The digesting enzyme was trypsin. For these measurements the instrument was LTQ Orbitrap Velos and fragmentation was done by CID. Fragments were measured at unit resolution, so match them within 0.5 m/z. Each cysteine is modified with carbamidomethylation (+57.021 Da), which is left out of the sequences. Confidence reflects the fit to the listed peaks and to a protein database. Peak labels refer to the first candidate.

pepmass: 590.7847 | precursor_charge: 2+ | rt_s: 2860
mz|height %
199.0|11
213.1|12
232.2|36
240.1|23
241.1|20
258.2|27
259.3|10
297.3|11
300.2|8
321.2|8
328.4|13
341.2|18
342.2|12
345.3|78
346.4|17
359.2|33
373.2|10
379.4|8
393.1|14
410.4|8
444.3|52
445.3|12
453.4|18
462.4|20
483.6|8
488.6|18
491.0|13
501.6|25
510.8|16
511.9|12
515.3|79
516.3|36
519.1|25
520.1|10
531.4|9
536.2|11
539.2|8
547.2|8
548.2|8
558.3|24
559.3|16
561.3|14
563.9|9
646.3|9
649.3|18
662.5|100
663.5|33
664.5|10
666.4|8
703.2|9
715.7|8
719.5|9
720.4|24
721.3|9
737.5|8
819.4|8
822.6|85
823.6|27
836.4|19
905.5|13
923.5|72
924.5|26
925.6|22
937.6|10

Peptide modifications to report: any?
No, there is none to report.

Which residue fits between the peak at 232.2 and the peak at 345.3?
The peaks are 113.1 apart, matching leucine or isoleucine (L/I) with residue mass 113.1.

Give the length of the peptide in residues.
The peptide is 10 residues long.

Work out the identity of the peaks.
mz,ion
232.2,y2
345.3,y3
444.3,y4
515.3,y5
662.5,y6
822.6,y7
923.5,y8
462.4,y8++
510.8,y9++
258.2,b2
359.2,b3
519.1,b4
666.4,b5
737.5,b6
836.4,b7
905.5,y8-H2O
240.1,b2-H2O
341.2,b3-H2O
819.4,b7-NH3
445.3,y4 isotope
516.3,y5 isotope
520.1,b4 isotope
663.5,y6 isotope
823.6,y7 isotope
924.5,y8 isotope

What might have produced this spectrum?
  CPTCFAVLGR, 99%

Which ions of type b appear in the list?
b2, b3, b4, b5, b6 and b7.

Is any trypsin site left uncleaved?
It has none.

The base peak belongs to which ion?
Assignment for m/z 662.5: y6, i.e. the last 6 residues (FAVLGR), charge 1+.

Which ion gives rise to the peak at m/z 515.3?
Peak at m/z 515.3, assigned y5: the last 5 residues (AVLGR), charge 1+.